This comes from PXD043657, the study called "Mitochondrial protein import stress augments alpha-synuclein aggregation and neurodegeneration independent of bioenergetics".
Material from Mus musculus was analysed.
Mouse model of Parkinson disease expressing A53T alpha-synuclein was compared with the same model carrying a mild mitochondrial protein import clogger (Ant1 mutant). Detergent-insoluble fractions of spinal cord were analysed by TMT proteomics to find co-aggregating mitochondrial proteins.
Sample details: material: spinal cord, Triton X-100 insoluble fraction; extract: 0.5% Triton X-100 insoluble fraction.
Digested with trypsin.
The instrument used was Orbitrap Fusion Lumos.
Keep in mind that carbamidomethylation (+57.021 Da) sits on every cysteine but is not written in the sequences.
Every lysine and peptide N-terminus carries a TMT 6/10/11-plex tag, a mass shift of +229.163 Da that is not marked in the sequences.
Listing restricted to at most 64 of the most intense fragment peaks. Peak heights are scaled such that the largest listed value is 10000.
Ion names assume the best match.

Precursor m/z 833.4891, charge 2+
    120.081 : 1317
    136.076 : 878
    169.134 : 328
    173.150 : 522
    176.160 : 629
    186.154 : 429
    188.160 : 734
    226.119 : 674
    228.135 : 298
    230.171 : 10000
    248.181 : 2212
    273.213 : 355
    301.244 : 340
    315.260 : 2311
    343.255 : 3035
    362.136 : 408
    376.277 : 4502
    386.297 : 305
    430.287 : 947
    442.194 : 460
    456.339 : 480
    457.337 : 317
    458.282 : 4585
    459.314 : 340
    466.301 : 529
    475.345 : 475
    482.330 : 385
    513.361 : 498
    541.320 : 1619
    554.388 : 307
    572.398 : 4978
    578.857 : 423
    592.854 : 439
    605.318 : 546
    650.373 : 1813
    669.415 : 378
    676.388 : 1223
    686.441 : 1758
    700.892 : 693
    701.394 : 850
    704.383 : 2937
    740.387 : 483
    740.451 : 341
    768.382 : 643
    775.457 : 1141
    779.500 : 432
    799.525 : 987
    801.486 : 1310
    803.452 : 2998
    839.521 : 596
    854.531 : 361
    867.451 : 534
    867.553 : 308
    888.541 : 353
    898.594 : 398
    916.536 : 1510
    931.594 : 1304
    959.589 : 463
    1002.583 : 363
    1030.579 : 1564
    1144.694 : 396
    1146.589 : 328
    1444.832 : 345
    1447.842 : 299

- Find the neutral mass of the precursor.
  It is 1664.964 Da, since (m/z − 1.00728) × 2 gives that value.

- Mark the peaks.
  y(1) 376.277, y(2) 475.345, y(3) 572.398, y(4) 686.441, y(5) 799.525, y(6) 898.594, b(1) 343.255, b(2) 458.282, b(3) 605.318, b(4) 768.382, b(5) 867.451, y(2)-H2O 457.337, y(3)-H2O 554.388, y(4)-NH3 669.415, y(8)-CH4SO 1144.694, b(3)-CH4SO 541.320, b(4)-CH4SO 704.383, b(5)-CH4SO 803.452, b(6)-CH4SO 916.536, b(7)-CH4SO 1030.579, a(1) 315.260, a(2) 430.287, a(4) 740.387, precursor-CH4SO^2+ 801.486, imm(Y) 136.076, intact tag 230.171

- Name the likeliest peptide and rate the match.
  LDM[+15.9949]YVLNPVK
Confidence: confident, 99%

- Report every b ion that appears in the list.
  b1, b2, b3, b4 and b5.

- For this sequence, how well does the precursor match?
  Error +3.6 ppm vs. calculated m/z 833.4861.